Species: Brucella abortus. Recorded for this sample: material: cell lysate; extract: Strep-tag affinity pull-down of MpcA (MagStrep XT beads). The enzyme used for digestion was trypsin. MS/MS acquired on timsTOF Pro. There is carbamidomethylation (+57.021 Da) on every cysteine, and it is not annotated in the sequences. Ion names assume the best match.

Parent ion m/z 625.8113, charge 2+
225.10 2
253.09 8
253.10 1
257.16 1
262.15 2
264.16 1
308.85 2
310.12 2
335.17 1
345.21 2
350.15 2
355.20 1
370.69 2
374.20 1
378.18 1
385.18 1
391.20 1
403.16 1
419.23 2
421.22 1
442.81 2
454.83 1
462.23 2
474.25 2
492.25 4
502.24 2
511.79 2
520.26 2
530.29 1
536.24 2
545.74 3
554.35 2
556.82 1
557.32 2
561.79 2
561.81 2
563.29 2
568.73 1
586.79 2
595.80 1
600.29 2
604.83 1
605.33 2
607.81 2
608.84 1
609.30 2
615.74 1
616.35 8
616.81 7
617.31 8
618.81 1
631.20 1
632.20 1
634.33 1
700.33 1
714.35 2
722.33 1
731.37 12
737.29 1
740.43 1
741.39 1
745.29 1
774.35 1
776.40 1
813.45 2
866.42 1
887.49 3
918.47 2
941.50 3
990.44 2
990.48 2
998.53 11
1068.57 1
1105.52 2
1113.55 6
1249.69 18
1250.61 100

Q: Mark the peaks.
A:
262.15 → y_2 +SR
391.20 → y_3 +E
462.23 → y_4 +A
634.33 → y_6 +TA
731.37 → y_7 +P
941.50 → y_9 +PL
998.53 → y_10 +G
1113.55 → y_11 +D
253.09 → b_2 +HD
310.12 → b_3 +G
520.26 → b_5 +PL
617.31 → b_6 +P
714.35 → y_7-NH3
502.24 → b_5-H2O
700.33 → b_7-H2O
225.10 → a_2
492.25 → a_5
616.81 → p-H2O++
1250.61 → p

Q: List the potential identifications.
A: HDGPLPTAAESR (prob. 99%)

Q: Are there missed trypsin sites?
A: No missed sites.